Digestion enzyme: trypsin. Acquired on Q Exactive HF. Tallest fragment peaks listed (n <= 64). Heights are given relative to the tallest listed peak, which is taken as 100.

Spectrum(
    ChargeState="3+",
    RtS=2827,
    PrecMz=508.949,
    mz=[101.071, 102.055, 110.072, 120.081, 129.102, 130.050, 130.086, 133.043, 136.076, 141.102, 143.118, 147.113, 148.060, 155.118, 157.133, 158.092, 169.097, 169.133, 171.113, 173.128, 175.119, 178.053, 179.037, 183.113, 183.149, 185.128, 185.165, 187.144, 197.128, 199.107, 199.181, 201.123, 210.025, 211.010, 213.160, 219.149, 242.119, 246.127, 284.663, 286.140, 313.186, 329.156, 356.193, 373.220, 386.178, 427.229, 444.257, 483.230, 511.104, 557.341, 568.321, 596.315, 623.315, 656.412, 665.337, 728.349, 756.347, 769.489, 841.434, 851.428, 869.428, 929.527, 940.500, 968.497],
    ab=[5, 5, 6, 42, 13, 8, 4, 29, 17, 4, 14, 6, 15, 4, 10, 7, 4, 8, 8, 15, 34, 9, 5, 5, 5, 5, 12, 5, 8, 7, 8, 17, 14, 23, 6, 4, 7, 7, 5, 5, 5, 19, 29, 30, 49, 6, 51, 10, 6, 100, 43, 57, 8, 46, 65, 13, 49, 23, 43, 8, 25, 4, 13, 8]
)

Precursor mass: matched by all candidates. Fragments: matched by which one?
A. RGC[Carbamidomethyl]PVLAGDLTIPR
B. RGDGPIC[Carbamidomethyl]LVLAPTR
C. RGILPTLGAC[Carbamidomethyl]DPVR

The answer is B, RGDGPIC[Carbamidomethyl]LVLAPTR. Per candidate, the matched b and y ions number 1 for A, 15 for B and 1 for C.

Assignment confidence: 99%
Marked peaks: 175.119 (y1) | 373.220 (y3) | 444.257 (y4) | 557.341 (y5) | 656.412 (y6) | 769.489 (y7) | 929.527 (y8) | 329.156 (b3) | 386.178 (b4) | 483.230 (b5) | 242.119 (b5^2+) | 596.315 (b6) | 756.347 (b7) | 869.428 (b8) | 968.497 (b9) | 158.092 (y1-NH3) | 356.193 (y3-NH3) | 427.229 (y4-NH3) | 851.428 (b8-H2O) | 568.321 (a6) | 728.349 (a7) | 841.434 (a8) | 940.500 (a9) | 141.102 (int(AP-CO)) | 157.133 (int(LA-CO)) | 169.097 (int(AP)) | 171.113 (int(PT-CO)) | 185.128 (int(LA)) | 185.165 (int(LV-CO)) | 199.107 (int(PT)) | 213.160 (int(LV)) | 133.043 (imm C(cam))